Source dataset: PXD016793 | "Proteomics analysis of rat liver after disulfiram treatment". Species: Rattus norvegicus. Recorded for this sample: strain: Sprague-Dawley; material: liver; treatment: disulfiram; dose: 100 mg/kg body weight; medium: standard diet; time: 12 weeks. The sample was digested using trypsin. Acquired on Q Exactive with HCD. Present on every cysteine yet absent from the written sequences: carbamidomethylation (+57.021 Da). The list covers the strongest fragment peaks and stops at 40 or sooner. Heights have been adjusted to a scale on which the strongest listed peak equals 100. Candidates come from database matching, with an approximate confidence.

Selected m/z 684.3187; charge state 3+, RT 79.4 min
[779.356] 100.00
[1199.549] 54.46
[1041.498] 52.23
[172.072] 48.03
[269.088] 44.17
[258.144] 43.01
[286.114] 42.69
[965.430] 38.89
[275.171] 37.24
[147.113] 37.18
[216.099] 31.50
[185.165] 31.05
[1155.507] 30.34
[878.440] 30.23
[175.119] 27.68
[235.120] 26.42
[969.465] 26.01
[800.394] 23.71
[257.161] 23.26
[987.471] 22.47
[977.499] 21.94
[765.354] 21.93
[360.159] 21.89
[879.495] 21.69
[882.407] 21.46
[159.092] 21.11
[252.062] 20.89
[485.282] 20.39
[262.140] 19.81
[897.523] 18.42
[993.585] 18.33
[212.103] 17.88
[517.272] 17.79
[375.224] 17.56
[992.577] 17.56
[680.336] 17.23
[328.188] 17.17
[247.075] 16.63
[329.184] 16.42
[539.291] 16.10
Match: NGNPNGQGLPHWPEYDQK (confidence 0.90)
Mods: none
Chemical formula: C90H127N27O29
Mass error: +2.4 ppm
Explained intensity: 46%
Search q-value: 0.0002
Protein match: Carboxylesterase 1E (Ces1e, Q63108)
Location: 504-521
Taxon: Rattus norvegicus
Neutral mass: 2049.934 Da
Fragment matches: 779.356: y6, 1199.549: y9, 172.072: b2, 269.088: b3-NH3, 258.144: y2-NH3, 286.114: b3, 965.430: y7, 275.171: y2, 147.113: y1, 235.120: internal PH, 257.161: y2-H2O, 159.092: Imm-W, 212.103: internal NP